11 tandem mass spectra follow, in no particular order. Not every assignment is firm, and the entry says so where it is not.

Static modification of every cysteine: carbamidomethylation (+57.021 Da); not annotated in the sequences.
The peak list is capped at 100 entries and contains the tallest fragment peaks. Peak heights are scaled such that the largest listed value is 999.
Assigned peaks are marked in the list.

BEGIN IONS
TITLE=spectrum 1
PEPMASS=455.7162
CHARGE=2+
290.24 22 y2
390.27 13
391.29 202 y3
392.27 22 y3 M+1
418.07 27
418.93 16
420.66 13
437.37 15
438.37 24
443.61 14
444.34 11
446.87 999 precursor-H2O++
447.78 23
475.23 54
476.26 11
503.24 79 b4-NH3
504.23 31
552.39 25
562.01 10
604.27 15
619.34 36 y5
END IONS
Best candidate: QYDITDR (confidence 85%); something else (confidence 15%)
Mods: none; Matched intensity: 82%; Bond coverage: 3 of 6; Order not shown by the fragments: Q1-Y2, D3-I4, D6-R7

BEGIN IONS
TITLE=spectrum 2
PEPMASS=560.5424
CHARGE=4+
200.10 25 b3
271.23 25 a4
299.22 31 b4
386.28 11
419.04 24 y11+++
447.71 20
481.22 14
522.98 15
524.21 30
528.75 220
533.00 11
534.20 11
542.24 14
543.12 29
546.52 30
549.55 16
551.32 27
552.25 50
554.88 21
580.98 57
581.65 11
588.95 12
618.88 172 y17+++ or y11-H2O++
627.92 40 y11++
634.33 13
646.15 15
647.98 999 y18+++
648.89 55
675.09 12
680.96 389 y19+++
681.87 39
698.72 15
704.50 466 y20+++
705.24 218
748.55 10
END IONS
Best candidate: GAAVSLDGEGKPIIACTSTVHR (confidence 90%)
Mods: only the fixed ones; Matched intensity: 69%; Bond coverage: 4 of 21; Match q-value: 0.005; Order not shown by the fragments: G1-A2, S5-K11, P12-R22

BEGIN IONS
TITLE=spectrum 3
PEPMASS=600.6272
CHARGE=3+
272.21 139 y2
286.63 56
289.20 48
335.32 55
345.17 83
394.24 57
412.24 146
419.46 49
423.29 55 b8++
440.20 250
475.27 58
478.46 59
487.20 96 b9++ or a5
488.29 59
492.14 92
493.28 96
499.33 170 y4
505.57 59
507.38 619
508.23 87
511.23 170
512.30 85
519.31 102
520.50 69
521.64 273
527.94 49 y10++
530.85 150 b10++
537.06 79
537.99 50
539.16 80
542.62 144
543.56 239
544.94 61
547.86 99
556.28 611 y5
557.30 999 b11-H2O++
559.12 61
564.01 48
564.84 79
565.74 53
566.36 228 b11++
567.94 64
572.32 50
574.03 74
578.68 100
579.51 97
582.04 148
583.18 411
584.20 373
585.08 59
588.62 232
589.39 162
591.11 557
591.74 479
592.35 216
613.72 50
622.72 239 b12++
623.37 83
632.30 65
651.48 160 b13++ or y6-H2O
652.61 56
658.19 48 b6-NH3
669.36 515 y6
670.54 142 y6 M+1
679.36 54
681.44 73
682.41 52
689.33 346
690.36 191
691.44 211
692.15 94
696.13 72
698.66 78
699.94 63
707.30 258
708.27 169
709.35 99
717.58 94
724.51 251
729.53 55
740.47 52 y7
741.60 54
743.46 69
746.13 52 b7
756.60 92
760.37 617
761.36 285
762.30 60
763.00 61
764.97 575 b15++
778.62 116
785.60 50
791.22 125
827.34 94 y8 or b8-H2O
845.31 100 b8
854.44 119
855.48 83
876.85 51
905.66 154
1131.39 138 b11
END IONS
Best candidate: VNGEDCAVQSAIGNLPR (confidence 99%)
Mods: only the fixed ones; Matched intensity: 30%; Bond coverage: 7 of 16; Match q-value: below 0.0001; Order not shown by the fragments: V1-A7, Q9-S10, N14-L15, P16-R17

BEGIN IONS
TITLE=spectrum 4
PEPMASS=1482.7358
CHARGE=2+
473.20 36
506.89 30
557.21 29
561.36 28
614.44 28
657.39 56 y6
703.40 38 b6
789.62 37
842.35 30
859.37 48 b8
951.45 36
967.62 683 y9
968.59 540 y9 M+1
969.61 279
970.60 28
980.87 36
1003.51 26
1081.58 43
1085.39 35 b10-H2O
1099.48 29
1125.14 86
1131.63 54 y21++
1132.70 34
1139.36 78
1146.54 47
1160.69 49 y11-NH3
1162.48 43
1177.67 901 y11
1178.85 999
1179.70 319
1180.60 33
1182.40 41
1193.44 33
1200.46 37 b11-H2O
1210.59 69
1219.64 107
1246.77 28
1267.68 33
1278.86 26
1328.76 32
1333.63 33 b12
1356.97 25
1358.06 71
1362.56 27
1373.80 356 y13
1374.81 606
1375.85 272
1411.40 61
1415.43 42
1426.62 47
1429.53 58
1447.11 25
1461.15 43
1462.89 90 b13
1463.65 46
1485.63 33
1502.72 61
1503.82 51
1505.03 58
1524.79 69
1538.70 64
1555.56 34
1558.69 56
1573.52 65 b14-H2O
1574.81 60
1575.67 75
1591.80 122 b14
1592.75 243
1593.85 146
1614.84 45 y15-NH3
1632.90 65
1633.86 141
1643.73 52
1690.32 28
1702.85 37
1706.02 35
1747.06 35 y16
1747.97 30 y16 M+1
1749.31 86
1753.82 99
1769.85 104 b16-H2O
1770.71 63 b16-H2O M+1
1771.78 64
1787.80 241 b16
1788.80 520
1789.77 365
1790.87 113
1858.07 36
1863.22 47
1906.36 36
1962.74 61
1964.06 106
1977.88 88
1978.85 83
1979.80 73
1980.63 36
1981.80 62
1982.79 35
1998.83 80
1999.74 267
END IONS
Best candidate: TMLEDLGVEDDDEEPVPLPNVNAAILR (confidence 90%)
Mods: none; Matched intensity: 32%; Bond coverage: 9 of 26; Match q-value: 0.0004; Order not shown by the fragments: T1-L6, G7-V8, E9-D11, P15-V16, P17-L18, P19-V21, N22-R27

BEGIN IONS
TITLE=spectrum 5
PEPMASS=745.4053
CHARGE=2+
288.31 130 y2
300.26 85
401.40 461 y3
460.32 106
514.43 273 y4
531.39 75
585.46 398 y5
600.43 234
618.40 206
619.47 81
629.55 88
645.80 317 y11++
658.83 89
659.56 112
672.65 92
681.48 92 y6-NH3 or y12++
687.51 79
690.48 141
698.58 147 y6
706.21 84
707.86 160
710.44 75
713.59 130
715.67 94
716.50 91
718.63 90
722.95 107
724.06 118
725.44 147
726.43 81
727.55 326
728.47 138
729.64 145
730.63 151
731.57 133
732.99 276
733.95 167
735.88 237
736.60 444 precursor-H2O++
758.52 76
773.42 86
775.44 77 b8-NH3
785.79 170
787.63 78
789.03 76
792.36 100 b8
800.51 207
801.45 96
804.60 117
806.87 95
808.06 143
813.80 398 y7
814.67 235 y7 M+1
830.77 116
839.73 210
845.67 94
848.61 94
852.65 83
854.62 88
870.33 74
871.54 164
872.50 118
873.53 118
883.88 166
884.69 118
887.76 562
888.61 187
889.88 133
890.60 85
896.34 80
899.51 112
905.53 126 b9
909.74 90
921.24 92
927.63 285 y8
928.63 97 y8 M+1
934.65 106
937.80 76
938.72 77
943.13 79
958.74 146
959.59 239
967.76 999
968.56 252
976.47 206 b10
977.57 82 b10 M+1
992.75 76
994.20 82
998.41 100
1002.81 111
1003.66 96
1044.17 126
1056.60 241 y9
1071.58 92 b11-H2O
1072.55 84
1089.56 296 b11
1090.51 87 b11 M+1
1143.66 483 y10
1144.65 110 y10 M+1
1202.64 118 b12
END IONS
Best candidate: AGAFSENDIAIILR (confidence 99%)
Mods: none; Matched intensity: 33%; Bond coverage: 10 of 13; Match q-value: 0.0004; Order not shown by the fragments: A1-A3, L13-R14

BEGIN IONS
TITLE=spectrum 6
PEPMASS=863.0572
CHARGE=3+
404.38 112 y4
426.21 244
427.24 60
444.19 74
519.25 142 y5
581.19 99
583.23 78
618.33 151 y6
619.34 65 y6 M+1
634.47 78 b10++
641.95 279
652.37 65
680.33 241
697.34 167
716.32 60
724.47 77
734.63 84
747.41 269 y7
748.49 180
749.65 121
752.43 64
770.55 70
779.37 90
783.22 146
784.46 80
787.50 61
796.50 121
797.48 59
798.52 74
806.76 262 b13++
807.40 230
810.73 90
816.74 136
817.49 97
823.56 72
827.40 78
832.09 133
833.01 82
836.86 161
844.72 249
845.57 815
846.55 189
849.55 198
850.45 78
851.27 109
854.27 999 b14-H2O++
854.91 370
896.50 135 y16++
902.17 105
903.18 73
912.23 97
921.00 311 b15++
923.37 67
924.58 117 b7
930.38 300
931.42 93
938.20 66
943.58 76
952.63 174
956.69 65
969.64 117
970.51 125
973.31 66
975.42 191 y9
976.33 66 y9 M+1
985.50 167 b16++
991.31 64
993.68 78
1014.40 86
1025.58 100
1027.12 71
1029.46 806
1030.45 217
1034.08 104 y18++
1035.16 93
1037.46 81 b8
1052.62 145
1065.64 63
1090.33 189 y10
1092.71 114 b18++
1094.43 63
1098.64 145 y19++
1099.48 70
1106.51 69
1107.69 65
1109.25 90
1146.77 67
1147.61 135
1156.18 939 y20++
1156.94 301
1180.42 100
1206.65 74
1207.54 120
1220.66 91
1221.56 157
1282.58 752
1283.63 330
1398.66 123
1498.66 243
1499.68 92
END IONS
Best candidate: YIDEQFKLDDDDDLDEVDSAVK (confidence 99%)
Mods: none; Matched intensity: 28%; Bond coverage: 13 of 21; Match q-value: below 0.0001; Order not shown by the fragments: Y1-I2, Q5-F6, L14-D15, S19-K22

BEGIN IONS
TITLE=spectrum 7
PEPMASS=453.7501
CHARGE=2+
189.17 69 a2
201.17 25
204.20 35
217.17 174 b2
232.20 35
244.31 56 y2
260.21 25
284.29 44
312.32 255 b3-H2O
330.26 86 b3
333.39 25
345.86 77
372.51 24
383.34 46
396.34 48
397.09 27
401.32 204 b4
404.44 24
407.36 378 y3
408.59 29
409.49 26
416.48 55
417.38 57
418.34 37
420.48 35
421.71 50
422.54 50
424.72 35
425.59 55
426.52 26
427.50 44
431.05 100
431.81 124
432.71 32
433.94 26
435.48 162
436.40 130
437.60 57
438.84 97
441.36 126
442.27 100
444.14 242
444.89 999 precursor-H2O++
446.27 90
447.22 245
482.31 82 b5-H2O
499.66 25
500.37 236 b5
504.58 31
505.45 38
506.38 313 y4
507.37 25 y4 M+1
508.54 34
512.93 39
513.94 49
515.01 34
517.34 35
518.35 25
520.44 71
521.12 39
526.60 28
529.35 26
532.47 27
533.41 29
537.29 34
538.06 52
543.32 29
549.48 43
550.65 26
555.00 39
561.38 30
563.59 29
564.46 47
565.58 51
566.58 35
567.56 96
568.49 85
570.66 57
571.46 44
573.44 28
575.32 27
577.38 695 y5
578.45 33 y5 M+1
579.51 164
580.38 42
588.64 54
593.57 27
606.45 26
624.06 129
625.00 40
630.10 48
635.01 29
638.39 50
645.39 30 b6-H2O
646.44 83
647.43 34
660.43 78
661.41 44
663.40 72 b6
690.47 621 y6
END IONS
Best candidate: DTLAVYPK (confidence 99%)
Mods: none; Matched intensity: 48%; Bond coverage: 5 of 7; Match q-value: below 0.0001; Order not shown by the fragments: D1-T2, P7-K8

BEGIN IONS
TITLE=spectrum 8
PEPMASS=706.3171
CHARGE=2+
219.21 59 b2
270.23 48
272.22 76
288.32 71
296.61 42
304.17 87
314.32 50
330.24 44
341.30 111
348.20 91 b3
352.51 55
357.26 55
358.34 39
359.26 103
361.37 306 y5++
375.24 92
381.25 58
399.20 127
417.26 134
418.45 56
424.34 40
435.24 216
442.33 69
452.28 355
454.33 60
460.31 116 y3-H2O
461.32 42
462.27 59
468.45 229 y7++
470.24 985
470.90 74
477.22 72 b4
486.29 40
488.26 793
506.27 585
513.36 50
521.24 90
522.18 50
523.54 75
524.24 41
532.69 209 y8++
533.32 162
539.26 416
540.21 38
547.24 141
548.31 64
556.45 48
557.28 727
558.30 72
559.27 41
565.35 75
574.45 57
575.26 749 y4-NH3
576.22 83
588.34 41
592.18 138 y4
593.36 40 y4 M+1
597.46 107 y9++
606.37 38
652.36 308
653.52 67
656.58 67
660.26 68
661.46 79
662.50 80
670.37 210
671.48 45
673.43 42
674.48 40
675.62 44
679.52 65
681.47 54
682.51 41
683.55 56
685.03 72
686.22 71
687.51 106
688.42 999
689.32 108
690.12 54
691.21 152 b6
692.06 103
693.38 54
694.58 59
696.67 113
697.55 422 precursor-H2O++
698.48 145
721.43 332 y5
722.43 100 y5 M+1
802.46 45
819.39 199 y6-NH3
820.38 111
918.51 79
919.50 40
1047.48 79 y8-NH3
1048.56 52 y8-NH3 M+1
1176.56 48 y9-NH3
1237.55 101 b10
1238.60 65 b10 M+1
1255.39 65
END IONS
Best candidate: SMEEVDENFRR (confidence 99%)
Mods: none; Matched intensity: 26%; Bond coverage: 6 of 10; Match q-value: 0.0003; Order not shown by the fragments: S1-M2, V5-D6, N8-R10

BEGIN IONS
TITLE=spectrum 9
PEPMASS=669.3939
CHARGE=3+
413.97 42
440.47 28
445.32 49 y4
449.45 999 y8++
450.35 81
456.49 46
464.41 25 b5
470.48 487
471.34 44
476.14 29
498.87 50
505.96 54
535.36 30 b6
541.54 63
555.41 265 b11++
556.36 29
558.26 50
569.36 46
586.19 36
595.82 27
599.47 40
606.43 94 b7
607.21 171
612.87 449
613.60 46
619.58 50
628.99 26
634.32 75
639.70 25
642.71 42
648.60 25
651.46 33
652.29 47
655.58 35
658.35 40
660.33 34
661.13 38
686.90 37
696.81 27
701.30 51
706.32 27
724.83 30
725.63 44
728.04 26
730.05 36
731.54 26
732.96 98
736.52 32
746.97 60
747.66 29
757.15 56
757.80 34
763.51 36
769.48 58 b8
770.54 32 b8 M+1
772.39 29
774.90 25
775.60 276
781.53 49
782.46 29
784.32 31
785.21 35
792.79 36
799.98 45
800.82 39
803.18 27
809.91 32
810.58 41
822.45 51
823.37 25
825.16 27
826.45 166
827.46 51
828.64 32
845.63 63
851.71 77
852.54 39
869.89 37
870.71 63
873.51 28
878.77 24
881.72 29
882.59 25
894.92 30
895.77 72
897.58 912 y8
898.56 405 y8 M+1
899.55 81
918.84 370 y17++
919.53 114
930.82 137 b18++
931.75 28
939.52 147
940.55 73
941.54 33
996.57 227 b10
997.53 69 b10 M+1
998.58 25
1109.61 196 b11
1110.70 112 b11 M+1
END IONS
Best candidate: GLPPVAAYLNIPEIIQVAK (confidence 99%)
Mods: none; Matched intensity: 44%; Bond coverage: 9 of 18; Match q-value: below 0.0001; Order not shown by the fragments: G1-L2, P3-V5, L9-N10, P12-I15, Q16-A18

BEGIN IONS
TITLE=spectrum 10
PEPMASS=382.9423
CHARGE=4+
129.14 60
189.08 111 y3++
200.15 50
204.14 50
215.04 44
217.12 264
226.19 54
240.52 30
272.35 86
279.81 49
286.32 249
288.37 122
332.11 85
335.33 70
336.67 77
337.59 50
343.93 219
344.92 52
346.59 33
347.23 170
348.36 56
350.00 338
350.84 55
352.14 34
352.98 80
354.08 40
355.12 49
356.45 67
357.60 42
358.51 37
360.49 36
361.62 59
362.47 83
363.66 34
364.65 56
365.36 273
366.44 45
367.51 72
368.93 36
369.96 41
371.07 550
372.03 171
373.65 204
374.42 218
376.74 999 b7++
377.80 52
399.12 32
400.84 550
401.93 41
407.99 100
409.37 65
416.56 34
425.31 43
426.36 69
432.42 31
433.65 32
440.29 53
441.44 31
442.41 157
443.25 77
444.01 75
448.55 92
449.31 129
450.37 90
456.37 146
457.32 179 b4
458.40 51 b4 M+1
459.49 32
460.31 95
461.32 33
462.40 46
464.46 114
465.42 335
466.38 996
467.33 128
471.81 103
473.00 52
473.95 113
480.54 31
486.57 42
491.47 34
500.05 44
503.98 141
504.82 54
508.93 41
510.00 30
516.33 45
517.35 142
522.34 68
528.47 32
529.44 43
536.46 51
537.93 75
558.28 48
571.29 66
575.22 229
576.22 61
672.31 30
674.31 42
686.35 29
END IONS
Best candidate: QQEAPVVDDLGTEK (confidence 65%); something else (confidence 35%)

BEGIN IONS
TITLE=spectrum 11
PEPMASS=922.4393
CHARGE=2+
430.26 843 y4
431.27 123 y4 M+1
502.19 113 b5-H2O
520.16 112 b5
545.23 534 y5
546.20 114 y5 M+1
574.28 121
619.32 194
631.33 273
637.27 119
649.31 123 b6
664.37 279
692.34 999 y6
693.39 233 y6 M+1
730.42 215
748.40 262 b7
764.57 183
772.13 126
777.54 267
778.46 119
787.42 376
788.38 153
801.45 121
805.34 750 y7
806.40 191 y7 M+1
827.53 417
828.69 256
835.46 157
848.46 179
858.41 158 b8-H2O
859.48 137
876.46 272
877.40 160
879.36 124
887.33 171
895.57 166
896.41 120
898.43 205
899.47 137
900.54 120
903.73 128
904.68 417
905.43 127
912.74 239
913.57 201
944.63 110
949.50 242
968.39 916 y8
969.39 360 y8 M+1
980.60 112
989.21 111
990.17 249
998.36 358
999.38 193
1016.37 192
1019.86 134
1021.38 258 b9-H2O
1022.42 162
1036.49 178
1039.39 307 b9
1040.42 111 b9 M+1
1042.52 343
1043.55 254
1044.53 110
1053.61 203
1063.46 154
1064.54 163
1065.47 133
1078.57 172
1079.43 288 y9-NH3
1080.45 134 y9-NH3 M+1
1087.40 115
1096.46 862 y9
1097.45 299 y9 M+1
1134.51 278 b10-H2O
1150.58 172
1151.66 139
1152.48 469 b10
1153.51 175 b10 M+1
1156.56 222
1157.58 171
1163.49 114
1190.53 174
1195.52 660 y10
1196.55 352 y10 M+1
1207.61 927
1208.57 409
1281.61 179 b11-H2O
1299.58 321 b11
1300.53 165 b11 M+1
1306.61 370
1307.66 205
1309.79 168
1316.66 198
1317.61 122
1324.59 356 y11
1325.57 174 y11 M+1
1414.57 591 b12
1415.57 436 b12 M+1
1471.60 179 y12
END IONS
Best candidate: SLGDFEVQYIFDPDAK (confidence 99%)
Mods: none; Matched intensity: 48%; Bond coverage: 9 of 15; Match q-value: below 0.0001; Order not shown by the fragments: S1-D4, P13-K16

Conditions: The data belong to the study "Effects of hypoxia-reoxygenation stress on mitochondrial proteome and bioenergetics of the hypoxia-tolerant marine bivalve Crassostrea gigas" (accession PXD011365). Species of origin: Magallana gigas. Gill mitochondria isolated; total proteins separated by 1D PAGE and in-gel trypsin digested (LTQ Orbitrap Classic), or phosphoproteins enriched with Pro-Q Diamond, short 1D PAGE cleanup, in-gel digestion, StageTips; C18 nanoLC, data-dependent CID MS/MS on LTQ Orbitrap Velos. The proteins underwent trypsin digestion. MS2 resolution: low (0.5 m/z tolerance).